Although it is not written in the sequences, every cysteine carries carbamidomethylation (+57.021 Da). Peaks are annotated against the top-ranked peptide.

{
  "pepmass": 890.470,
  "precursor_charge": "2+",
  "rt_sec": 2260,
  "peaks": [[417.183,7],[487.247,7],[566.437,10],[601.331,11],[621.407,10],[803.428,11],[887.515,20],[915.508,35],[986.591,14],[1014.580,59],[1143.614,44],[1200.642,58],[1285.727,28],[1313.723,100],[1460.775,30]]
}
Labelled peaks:
- 1313.723: b_12+
- 1014.580: b_9+
- 1200.642: b_11+
- 1143.614: b_10+
- 915.508: b_8+
- 1460.775: b_13+
- 1285.727: a_12+
- 887.515: a_8+
Proposed peptide: VINDRFGIVEGLM(+15.99)TTV, 0.90
Mods: oxidation on M13 | Formula: C78H130N20O25S | Monoisotopic mass: 1778.9237 Da | Intensity explained: 84% | Backbone bonds with an ion: 6 of 15 | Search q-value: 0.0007

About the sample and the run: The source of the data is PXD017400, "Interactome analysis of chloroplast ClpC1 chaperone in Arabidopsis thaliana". Sample: Arabidopsis thaliana. Conditions of this sample: material: rosette leaf, StrepTactin affinity eluate. Digestion: trypsin. The experiment used Q Exactive as its mass spectrometer.